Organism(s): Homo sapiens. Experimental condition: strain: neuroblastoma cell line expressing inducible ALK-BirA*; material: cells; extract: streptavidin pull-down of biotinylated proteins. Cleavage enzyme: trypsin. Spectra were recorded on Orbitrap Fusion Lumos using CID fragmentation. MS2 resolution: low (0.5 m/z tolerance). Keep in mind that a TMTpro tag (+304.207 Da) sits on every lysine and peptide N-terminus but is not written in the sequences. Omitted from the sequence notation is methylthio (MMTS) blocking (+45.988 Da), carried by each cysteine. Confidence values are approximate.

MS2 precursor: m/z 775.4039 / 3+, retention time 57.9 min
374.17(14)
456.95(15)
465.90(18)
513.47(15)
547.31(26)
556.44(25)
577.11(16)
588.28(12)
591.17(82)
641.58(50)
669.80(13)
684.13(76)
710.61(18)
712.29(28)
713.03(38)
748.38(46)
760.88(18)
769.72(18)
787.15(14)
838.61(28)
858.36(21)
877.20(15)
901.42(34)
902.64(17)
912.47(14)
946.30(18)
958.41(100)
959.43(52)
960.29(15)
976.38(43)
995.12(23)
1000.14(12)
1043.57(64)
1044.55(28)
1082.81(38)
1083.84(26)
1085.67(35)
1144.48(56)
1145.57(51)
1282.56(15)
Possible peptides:
1. ELPGQTLHWGPEATEAAGR - confident
Monoisotopic mass: 2323.1881 Da; Mass error: +0.7 ppm; Matched intensity: 67%; Neutral mass: 2323.190 Da
Assignments: 374.17 is y4 | 465.90 is b6^2 or y13^3 | 547.31 is b2 | 591.17 is b8^2 | 641.58 is y12^2 | 684.13 is b9^2 | 712.29 is b10^2 | 748.38 is y14^2 | 760.88 is b11^2 | 769.72 is prec-H2O^3 | 901.42 is y9 | 912.47 is b6-H2O | 946.30 is y18^2 | 958.41 is y10 | 959.43 is y10 iso1 | 976.38 is b15^2 | 1043.57 is b7 | 1044.55 is b7 iso1 | 1144.48 is y11 | 1145.57 is y11 iso1